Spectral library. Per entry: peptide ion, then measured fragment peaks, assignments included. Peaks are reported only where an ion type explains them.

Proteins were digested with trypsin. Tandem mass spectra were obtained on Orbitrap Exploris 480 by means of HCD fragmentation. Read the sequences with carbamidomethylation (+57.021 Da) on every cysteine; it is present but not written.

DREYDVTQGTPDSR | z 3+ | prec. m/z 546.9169
101.071   36% <imm(Q)>
112.087   18% <imm(R-NH3)>
136.076   23% <imm(Y)>
157.109   21% <y1-H2O>
158.092   17% <y1-NH3>
175.119   100% <y1>
237.619   20% <y4²⁺>
262.151   51% <y2>
474.230   36% <y4>
614.284   16% <y6-H2O>
632.299   59% <y6>
679.267   89% <b5>
742.348   10% <y7-H2O>
743.338   15% <y7-NH3>
760.352   22% <y7>
778.336   53% <b6>
861.379   23% <b7-H2O>
879.380   17% <b7>
Confidence: secure, 99%

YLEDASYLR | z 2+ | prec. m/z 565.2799
102.055   9% <imm(E)>
131.081   6% <internal-AS-CO>
136.076   100% <imm(Y)>
159.076   5% <internal-AS>
175.119   15% <y1>
249.160   65% <a2>
277.154   19% <b2>
451.267   4% <y3>
538.301   8% <y4>
609.335   22% <y5>
724.363   29% <y6>
835.401   6% <y7-H2O>
853.404   93% <y7>
966.490   18% <y8>
Confidence: probable, 95%

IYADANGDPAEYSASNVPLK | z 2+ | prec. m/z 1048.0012
136.076   17% <imm(Y)>
147.113   9% <y1>
187.071   4% <internal-AD>
211.144   4% <internal-PL>
249.160   29% <a2>
258.109   4% <internal-ADA>
277.154   29% <b2>
287.099   4% <internal-NGD>
298.140   5% <internal-PAE>
348.191   8% <b3>
350.135   11% <internal-YAD>
357.250   59% <y3>
358.135   5% <internal-DANG>
421.172   12% <internal-YADA>
456.317   7% <y4>
461.204   4% <internal-PAEY>
463.219   15% <b4>
506.261   7% <a5>
534.255   8% <b5>
570.359   5% <y5>
631.270   5% <b6-NH3>
638.336   6% <y12²⁺>
638.834   7% <y12²⁺+i>
648.298   7% <b6>
657.394   11% <y6>
688.296   4% <b7-NH3>
728.431   7% <y7>
802.338   6% <b8-H2O>
803.325   11% <b8-NH3>
815.462   20% <y8>
820.346   24% <b8>
978.525   25% <y9>
1107.570   11% <y10>
1117.480   4% <b11>
1178.610   5% <y11>
1257.652   4% <y12-H2O>
1258.636   5% <y12-NH3>
1275.658   100% <y12>
1390.687   10% <y13>
1447.709   21% <y14>
1561.748   16% <y15>
1562.754   17% <y15+i>
1632.797   5% <y16>
1747.829   5% <y17>
1818.860   5% <y18>
Confidence: secure, 99%